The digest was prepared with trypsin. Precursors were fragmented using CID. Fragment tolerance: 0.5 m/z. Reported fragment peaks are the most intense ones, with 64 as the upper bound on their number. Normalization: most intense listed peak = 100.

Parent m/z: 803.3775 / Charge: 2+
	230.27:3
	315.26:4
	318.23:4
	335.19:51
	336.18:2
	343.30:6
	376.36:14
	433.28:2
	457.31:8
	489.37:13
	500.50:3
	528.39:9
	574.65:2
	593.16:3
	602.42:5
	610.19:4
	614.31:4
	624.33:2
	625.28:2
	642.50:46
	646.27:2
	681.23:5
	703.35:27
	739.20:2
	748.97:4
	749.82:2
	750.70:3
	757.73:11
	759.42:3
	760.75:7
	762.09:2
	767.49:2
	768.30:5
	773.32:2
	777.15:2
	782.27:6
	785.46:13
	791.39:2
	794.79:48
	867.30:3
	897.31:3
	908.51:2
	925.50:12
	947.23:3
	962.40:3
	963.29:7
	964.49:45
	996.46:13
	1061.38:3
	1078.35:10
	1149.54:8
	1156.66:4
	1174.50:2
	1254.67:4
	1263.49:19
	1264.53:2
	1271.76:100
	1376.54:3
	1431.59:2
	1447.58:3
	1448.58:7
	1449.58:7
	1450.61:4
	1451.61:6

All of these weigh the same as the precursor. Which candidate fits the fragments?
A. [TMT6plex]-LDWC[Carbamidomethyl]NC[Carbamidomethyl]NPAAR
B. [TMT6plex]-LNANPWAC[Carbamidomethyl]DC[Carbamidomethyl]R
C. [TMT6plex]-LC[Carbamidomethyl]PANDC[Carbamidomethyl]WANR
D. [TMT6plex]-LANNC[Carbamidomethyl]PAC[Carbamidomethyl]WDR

The answer is B.

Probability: 99%
Assigned peaks: 335.19 y2 | 610.19 y4 | 681.23 y5 | 867.30 y6 | 964.49 y7 | 1078.35 y8 | 1149.54 y9 | 1263.49 y10 | 343.30 b1 | 457.31 b2 | 528.39 b3 | 642.50 b4 | 925.50 b6 | 996.46 b7 | 1156.66 b8 | 1271.76 b9 | 1431.59 b10 | 318.23 y2-NH3 | 593.16 y4-NH3 | 1061.38 y8-NH3 | 624.33 b4-H2O | 625.28 b4-NH3 | 908.51 b6-NH3 | 1254.67 b9-NH3 | 315.26 a1 | 500.50 a3 | 614.31 a4 | 794.79 p-H2O++ | 1264.53 y10 isotope